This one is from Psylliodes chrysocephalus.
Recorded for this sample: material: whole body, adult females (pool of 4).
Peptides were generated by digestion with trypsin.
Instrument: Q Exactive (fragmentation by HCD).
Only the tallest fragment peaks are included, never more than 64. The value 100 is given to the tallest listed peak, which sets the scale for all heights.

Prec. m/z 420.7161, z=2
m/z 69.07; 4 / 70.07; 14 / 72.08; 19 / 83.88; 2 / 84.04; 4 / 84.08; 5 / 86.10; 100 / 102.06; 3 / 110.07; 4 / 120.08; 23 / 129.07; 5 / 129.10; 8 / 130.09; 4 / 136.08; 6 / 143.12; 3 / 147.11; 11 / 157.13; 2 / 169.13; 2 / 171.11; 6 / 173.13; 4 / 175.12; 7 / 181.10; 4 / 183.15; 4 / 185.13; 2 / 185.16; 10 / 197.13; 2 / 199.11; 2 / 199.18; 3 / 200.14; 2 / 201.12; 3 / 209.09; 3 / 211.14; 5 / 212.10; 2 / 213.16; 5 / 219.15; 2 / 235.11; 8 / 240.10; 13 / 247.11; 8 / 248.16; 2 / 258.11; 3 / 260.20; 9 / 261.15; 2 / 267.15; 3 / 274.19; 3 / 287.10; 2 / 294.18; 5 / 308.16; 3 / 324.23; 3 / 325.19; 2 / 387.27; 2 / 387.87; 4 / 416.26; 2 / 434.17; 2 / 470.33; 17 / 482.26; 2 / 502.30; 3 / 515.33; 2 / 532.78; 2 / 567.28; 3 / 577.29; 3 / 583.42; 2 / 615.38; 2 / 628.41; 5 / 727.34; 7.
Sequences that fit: {"IGDNFFK": 0.90}
PTMs: none | Elemental formula: C40H57N9O11 | Protein: Adapter molecule Crk (PSYICH_LOCUS4475, A0A9P0CMD5) | Species: Psylliodes chrysocephalus | Neutral mass: 839.418 Da | Order not shown by the fragments: D3-F5
Interpreted peaks:
m/z 69.07; 4 [?] / 70.07; 14 [?] / 72.08; 19 [?] / 83.88; 2 [?] / 84.04; 4 [?] / 84.08; 5 [immonium K-NH3] / 86.10; 100 [immonium L/I] / 102.06; 3 [?] / 110.07; 4 [?] / 120.08; 23 [immonium F] / 129.07; 5 [?] / 129.10; 8 [y1-H2O] / 130.09; 4 [y1-NH3] / 136.08; 6 [?] / 143.12; 3 [a2] / 147.11; 11 [y1] / 157.13; 2 [?] / 169.13; 2 [?] / 171.11; 6 [b2] / 173.13; 4 [?] / 175.12; 7 [?] / 181.10; 4 [?] / 183.15; 4 [?] / 185.13; 2 [?] / 185.16; 10 [?] / 197.13; 2 [?] / 199.11; 2 [?] / 199.18; 3 [?] / 200.14; 2 [?] / 201.12; 3 [?] / 209.09; 3 [?] / 211.14; 5 [?] / 212.10; 2 [?] / 213.16; 5 [?] / 219.15; 2 [?] / 235.11; 8 [?] / 240.10; 13 [?] / 247.11; 8 [?] / 248.16; 2 [?] / 258.11; 3 [?] / 260.20; 9 [?] / 261.15; 2 [?] / 267.15; 3 [?] / 274.19; 3 [?] / 287.10; 2 [internal-GDN] / 294.18; 5 [y2] / 308.16; 3 [?] / 324.23; 3 [?] / 325.19; 2 [?] / 387.27; 2 [?] / 387.87; 4 [?] / 416.26; 2 [?] / 434.17; 2 [internal-GDNF] / 470.33; 17 [?] / 482.26; 2 [?] / 502.30; 3 [?] / 515.33; 2 [?] / 532.78; 2 [?] / 567.28; 3 [?] / 577.29; 3 [?] / 583.42; 2 [?] / 615.38; 2 [?] / 628.41; 5 [?] / 727.34; 7 [y6].